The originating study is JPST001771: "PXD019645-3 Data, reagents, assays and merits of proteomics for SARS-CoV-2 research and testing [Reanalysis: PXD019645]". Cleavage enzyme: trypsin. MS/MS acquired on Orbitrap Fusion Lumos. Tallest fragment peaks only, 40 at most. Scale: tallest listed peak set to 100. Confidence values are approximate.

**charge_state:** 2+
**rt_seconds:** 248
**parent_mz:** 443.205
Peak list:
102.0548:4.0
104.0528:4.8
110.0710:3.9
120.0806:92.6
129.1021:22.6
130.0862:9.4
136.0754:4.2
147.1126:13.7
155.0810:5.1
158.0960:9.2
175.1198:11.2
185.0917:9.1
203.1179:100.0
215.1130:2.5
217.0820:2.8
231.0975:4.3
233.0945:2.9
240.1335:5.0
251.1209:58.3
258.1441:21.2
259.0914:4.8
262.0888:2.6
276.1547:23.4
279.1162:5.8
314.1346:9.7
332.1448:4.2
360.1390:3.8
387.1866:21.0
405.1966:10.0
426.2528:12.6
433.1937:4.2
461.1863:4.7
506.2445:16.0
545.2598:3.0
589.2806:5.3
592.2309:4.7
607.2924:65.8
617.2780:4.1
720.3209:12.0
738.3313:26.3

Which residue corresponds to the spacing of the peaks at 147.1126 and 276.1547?
With a residue mass of 129.0426, glutamate (E) matches the gap of 129.0421.

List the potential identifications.
FMTTEEK, probability 0.99

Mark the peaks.
102.0548 [imm(E)] | 104.0528 [imm(M)] | 120.0806 [imm(F)] | 129.1021 [y1-18] | 130.0862 [y1-17] | 147.1126 [y1] | 231.0975 [int. TE] | 233.0945 [int. MT] | 251.1209 [a2] | 258.1441 [y2-18] | 259.0914 [int. EE] | 276.1547 [y2] | 279.1162 [b2] | 314.1346 [int. TTE-18] | 332.1448 [int. TTE] | 360.1390 [int. TEE] | 387.1866 [y3-18] | 405.1966 [y3] | 461.1863 [int. TTEE] | 506.2445 [y4] | 589.2806 [y5-18] | 607.2924 [y5] | 720.3209 [y6-18] | 738.3313 [y6]

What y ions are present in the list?
y1, y2, y3, y4, y5 and y6.